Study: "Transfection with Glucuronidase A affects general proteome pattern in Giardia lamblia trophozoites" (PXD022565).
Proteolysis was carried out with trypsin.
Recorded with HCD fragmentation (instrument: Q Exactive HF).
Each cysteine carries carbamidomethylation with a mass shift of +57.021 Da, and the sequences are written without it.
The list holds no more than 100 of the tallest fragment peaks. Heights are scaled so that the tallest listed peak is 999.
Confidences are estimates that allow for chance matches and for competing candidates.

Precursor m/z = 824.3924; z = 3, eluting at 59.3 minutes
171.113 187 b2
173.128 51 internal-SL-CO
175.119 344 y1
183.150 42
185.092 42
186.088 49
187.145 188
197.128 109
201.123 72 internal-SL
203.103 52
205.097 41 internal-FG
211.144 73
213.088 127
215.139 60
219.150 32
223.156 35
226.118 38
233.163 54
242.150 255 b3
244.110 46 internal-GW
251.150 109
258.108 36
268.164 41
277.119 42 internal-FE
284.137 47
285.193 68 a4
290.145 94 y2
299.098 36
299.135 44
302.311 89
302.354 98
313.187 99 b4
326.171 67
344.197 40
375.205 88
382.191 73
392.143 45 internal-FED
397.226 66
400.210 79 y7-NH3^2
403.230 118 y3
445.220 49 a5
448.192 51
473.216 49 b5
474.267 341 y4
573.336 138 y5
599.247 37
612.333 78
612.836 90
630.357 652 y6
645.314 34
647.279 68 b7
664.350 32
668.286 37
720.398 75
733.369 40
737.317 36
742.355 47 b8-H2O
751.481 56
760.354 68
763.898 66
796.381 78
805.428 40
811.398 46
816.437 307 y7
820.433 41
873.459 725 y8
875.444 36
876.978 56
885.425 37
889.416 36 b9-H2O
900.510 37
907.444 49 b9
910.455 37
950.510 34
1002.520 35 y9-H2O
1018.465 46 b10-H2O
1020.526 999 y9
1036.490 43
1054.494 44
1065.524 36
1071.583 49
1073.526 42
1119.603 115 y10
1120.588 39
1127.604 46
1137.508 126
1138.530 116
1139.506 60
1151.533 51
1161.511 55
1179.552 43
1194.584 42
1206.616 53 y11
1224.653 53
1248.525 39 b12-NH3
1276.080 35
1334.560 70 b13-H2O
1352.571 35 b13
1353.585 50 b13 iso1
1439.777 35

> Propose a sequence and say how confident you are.
GIAACSSLFEDNSVFGWGVALDR
Confidence in the match: 0.99

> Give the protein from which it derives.
pyruvate dehydrogenase (NADP(+)) (QR46_1528, A0A132NWP1), residues 906 to 928.

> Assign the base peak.
The signal at m/z 1020.526 is annotated y9: the last 9 residues (FGWGVALDR), charge 1+.